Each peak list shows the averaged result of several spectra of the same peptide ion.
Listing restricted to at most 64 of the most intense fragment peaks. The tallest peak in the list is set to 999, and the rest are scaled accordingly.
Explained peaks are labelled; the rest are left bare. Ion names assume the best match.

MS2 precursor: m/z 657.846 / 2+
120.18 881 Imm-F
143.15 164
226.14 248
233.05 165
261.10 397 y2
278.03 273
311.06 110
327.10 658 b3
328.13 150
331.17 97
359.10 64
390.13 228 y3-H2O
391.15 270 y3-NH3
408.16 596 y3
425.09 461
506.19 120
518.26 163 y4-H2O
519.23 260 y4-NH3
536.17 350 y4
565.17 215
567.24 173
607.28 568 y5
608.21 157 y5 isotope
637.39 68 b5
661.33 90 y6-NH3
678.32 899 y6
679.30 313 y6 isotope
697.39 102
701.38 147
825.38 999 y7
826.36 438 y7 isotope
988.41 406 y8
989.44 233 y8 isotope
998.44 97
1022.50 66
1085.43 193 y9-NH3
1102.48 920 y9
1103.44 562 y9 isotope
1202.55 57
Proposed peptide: LVNYFAAQFNK
Assignment confidence: very strong
Modified residues: none; Molecular formula: C63H91N15O16; Order taken from the database: L1-V2, N10-K11

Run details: Source organism: Zea mays. Note that fragmentation was by HCD. Fragment masses are of low resolution, good to about 0.5 m/z.